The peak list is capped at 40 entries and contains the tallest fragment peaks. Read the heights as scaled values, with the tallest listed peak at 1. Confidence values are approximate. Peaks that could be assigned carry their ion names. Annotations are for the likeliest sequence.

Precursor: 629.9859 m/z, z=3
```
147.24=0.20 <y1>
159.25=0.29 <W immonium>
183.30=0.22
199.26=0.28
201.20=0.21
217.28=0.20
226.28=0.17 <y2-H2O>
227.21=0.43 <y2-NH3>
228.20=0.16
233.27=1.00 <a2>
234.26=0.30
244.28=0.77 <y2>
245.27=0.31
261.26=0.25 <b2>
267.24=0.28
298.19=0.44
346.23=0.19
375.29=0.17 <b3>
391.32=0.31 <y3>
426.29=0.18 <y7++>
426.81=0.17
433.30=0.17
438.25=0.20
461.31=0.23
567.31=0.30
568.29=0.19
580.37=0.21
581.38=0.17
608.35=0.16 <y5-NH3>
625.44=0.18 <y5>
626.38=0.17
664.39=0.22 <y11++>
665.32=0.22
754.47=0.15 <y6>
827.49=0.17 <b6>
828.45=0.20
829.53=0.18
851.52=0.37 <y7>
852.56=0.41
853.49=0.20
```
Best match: FINWHEPIPEAYFPK [0.99]
Mods: none | Molecular formula: C94H126N20O22 | Mass error: +0.2 ppm | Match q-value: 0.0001 | Taxon: Apis mellifera | Order not fixed by the main ion series: F1-I2, H5-E6, P7-I8, A11-Y12

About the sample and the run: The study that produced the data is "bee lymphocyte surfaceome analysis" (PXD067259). The analysed material came from Apis mellifera. Enzyme: trypsin. Instrument: Orbitrap Exploris 240, HCD. Expect fragment mass errors of up to 0.5 m/z.